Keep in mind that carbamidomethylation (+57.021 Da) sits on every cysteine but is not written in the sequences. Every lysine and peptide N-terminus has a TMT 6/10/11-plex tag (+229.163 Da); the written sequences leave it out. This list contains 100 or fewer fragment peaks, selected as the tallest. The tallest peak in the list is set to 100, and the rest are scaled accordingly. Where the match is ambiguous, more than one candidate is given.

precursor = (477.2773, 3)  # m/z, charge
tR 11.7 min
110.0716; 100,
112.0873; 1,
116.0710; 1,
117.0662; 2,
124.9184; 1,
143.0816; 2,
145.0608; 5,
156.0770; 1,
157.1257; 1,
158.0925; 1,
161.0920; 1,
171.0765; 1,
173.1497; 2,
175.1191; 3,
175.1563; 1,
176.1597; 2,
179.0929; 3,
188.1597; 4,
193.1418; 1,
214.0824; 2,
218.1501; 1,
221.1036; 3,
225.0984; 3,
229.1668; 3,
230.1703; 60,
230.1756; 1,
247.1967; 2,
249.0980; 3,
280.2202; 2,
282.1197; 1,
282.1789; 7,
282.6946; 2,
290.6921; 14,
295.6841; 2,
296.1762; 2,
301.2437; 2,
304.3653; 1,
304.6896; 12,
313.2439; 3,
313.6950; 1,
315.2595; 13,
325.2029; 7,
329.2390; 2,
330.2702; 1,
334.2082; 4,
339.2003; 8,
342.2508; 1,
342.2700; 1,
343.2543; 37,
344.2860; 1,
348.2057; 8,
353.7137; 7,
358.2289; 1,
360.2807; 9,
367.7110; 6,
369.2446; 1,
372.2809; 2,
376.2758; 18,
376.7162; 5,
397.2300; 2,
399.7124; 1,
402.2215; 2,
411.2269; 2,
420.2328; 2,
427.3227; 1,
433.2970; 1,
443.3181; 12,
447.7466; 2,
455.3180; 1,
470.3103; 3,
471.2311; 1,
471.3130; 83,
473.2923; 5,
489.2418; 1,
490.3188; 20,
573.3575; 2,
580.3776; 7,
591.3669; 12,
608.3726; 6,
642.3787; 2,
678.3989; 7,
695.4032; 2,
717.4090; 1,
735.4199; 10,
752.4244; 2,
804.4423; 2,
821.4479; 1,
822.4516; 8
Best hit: LQHSGSTNK, 0.99
Modifications: only the fixed ones | Precursor mass error: +0.7 ppm | Explained intensity: 78% | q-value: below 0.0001 | Protein's organism: Homo sapiens | Residues whose order the peaks leave open: none
Annotated peaks: y1 = 376.2758; y2 = 490.3188; y3 = 591.3669; y4 = 678.3989; y5 = 735.4199; y6 = 822.4516; b1 = 343.2543; b2 = 471.3130; b3 = 608.3726; b3++ = 304.6896; b4 = 695.4032; b4++ = 348.2057; b5 = 752.4244; b5++ = 376.7162; b6++ = 420.2328; y2-NH3 = 473.2923; y3-H2O = 573.3575; y5-H2O = 717.4090; y6-H2O = 804.4423; b3-H2O++ = 295.6841; b3-NH3++ = 296.1762; b4-H2O++ = 339.2003; b5-H2O++ = 367.7110; b6-H2O = 821.4479; b6-H2O++ = 411.2269; a1 = 315.2595; a2 = 443.3181; a3 = 580.3776; SG-CO internal = 117.0662; SG internal = 145.0608; HS internal = 225.0984; HSG internal = 282.1197; imm(H) = 110.0716; cleaved tag = 230.1703

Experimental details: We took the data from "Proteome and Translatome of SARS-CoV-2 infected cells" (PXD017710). Organism of origin: Homo sapiens. Protease used: trypsin. Instrument = Q Exactive HF; fragmentation = HCD.